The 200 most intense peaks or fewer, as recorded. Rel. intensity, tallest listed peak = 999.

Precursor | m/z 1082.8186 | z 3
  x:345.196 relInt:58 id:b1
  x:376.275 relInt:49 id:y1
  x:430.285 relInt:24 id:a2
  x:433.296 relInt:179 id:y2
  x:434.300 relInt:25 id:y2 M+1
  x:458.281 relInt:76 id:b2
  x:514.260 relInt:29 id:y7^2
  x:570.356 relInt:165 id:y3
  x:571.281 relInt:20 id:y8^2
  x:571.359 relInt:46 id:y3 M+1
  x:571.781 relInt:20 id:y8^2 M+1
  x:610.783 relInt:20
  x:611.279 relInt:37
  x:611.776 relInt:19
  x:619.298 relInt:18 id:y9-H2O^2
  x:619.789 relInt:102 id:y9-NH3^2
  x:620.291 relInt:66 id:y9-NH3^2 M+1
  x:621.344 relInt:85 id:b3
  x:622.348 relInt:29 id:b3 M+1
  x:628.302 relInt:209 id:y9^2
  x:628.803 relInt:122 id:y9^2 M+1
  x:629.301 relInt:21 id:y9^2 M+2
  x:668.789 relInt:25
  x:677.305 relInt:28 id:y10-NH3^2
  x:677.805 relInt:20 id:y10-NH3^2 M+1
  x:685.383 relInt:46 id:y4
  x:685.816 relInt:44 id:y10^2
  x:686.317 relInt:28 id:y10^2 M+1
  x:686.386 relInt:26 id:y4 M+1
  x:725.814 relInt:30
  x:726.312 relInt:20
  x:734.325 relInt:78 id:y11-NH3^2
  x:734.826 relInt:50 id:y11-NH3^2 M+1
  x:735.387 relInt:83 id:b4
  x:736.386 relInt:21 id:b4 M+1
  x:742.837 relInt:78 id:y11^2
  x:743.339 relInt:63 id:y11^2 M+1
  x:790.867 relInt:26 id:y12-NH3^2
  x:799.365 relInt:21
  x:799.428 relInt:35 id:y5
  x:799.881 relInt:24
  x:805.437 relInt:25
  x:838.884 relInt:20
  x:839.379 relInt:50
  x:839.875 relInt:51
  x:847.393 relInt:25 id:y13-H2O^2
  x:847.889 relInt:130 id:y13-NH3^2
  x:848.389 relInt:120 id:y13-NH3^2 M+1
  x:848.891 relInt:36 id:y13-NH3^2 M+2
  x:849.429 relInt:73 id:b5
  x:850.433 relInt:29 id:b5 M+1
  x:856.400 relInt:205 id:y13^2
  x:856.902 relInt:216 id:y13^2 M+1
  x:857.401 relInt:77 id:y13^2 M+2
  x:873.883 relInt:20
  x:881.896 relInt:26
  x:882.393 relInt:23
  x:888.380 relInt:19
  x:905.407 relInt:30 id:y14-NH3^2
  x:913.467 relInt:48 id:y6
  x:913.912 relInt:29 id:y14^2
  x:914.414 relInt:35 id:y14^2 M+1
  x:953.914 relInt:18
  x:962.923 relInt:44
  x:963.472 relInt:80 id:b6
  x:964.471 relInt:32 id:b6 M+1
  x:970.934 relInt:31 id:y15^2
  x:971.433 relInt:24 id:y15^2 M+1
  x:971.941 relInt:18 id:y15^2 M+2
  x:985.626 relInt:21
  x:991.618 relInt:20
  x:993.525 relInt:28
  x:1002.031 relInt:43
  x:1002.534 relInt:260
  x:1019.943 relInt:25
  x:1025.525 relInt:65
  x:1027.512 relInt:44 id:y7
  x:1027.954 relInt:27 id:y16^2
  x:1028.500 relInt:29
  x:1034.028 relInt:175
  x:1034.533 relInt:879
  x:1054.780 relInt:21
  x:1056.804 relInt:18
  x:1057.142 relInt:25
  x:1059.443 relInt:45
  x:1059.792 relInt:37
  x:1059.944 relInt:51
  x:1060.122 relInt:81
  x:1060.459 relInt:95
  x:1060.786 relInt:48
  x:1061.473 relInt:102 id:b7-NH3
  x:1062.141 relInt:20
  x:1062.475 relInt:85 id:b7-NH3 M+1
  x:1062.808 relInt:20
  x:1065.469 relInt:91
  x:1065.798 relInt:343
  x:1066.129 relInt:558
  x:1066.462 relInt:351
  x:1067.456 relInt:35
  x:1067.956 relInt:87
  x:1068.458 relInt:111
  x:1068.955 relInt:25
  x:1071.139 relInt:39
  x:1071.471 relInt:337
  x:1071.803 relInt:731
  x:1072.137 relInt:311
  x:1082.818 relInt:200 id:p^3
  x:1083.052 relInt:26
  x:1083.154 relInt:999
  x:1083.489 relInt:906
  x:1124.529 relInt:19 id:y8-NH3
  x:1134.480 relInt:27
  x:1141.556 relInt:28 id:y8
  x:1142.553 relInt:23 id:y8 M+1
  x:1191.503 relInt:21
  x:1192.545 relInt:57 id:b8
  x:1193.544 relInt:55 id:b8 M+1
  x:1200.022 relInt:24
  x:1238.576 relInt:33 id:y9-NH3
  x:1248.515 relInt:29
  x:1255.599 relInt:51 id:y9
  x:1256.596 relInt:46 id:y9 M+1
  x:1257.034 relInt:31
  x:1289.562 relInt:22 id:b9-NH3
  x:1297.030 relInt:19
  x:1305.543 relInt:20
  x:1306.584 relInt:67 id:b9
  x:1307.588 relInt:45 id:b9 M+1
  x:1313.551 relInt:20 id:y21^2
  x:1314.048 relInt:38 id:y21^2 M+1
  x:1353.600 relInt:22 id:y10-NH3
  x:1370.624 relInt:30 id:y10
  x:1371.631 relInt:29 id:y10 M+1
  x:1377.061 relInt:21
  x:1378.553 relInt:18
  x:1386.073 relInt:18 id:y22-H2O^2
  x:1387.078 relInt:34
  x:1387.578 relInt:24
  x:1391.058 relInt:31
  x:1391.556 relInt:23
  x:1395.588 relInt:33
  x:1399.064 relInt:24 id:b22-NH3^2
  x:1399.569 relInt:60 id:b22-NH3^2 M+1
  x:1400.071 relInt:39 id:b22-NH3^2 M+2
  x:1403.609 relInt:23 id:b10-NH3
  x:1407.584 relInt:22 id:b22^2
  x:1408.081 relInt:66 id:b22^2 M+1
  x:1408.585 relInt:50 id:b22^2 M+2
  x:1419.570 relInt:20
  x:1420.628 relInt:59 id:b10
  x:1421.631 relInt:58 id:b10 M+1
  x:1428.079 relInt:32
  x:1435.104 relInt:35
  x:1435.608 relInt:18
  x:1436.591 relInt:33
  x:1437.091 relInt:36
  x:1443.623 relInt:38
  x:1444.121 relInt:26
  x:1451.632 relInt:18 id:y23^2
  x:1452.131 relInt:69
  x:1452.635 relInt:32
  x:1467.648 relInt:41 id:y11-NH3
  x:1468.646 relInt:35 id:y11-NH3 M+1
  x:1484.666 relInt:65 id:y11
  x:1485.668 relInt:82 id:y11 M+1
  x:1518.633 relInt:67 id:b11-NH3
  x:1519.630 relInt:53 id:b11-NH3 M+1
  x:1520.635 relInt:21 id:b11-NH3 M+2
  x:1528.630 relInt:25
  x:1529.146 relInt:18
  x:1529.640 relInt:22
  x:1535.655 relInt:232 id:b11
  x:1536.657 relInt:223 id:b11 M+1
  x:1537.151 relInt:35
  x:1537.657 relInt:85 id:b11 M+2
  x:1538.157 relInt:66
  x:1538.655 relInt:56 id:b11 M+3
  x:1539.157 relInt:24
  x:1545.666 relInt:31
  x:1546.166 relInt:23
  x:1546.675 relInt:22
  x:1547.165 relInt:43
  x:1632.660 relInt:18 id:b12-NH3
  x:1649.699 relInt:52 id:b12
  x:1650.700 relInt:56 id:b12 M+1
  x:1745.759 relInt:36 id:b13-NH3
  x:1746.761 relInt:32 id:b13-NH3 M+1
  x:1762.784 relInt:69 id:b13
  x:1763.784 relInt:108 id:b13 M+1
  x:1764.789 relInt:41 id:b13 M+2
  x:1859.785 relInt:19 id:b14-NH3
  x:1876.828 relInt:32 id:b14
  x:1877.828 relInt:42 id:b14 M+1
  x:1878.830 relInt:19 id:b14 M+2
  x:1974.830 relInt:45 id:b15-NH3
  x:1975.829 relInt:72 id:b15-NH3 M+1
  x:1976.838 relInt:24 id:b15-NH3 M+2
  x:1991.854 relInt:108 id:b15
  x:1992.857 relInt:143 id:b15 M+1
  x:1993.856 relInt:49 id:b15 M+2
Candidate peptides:
1) [TMT6plex]-DIYNNNDNNNDNINDNNNNNDHGK[TMT6plex] (very strong)
Calculated mass: 3245.4360 Da
Explained intensity: 44%
Protein: Double-strand break repair protein MRE11 (PF3D7_0107800, A0A143ZUM0)
Residues: 1079-1102
Protein's organism: Plasmodium falciparum
Precursor neutral mass: 3245.434 Da
Stretches of unproven order: D7-N8

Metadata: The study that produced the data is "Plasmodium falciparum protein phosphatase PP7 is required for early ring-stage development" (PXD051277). The analysed material came from Plasmodium falciparum 3D7. Sample conditions: strain: 3D7 DiCre PP7-HA:loxP; material: schizonts (saponin-lysed parasite pellet); medium: RPMI 1640 with Albumax II in human erythrocytes; extract: SMOAC phosphopeptide enrichment, basic reversed-phase fractionation; tmt channels: vehicle (DMSO) vs rapamycin-induced PP7 disruption, 5 each; fraction: fraction 4. The digesting enzyme was trypsin. Fragmentation: CID; instrument: Orbitrap Eclipse.